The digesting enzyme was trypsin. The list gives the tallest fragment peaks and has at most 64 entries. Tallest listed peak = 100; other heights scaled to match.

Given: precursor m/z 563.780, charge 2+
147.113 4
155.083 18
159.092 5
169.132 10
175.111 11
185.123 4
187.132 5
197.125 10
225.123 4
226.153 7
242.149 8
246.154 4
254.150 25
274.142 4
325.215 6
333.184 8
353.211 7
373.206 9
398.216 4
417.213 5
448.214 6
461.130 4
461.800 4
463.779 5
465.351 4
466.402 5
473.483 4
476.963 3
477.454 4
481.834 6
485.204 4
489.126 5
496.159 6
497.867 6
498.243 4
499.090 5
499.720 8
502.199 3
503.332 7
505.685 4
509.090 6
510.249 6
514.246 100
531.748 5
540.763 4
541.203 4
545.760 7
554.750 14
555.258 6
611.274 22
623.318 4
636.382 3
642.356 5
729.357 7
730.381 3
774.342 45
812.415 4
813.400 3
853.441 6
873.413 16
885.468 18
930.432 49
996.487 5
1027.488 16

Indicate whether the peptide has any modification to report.
No.

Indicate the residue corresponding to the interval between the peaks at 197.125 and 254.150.
Measured gap 57.025 versus residue mass 57.021: a match to glycine (G).

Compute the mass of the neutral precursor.
1125.545 Da, which is the difference m/z − 1.00728 multiplied by 2.

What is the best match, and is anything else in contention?
VPGVYYDSAR (0.99)

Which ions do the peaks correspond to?
int PG (155.083), a2 (169.132), b2 (197.125), a3 (226.153), y2 (246.154), b3 (254.150), y3 (333.184), int PGVY (417.213), y4 (448.214), y9++ (514.246), prec-NH3++ (555.258), y5 (611.274), y6 (774.342), y7 (873.413), y8 (930.432), y9 (1027.488)

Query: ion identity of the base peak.
m/z 514.246 corresponds to y9++, i.e. the last 9 residues (PGVYYDSAR), charge 2+.

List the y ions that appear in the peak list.
y2, y3, y4, y5, y6, y7, y8 and y9.

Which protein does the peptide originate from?
AP2 domain transcription factor AP2IX-8 (AP2IX8, S8EVH8), residues 685 to 694.